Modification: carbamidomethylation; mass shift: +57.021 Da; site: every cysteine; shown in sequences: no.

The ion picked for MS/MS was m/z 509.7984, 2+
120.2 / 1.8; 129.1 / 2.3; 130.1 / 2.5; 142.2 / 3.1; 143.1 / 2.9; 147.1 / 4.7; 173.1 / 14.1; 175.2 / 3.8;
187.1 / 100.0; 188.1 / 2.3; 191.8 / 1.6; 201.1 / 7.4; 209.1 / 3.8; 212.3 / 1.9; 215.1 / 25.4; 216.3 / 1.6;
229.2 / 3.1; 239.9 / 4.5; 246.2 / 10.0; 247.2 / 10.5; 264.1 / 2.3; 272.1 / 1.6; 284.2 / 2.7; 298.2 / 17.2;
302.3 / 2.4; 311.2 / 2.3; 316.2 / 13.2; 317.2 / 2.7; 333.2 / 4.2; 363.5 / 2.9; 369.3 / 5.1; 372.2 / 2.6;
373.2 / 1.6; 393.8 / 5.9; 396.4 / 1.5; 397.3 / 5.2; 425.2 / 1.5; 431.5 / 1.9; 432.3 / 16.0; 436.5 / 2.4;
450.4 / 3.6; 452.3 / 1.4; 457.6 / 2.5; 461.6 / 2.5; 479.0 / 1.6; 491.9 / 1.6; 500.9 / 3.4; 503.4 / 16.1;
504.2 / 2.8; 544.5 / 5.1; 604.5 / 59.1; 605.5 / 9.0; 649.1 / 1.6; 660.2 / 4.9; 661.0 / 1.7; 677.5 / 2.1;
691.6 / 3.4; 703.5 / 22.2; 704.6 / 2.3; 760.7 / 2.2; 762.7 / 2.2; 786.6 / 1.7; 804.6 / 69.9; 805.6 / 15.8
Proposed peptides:
* TITVTAVSAR, 99%
Modified residues: none | Calculated mass: 1017.5819 Da | Mass error: +0.4 ppm | Share of listed intensity explained: 73% | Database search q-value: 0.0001 | Neutral mass: 1017.582 Da | Stretches of unproven order: T1-I2
Assignments:
187.1  a2
804.6  y8
604.5  y6
215.1  b2
703.5  y7
298.2  b3-H2O
503.4  y5
432.3  y4
805.6  y8+i
316.2  b3
246.2  y2
605.5  y6+i
397.3  b4-H2O
333.2  y3
175.2  y1
500.9  prec-H2O^2
229.2  y2-NH3
704.6  y7+i

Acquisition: Material from Methylorubrum extorquens PA1 was analysed. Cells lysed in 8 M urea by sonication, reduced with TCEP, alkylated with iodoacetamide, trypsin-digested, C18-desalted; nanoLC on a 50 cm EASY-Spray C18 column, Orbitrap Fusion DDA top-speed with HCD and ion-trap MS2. Sample details: strain: PA1; material: bacterial cells. Digestion: trypsin. For these measurements the instrument was Orbitrap Fusion and fragmentation was done by HCD. Fragments were measured at unit resolution, so match them within 0.5 m/z.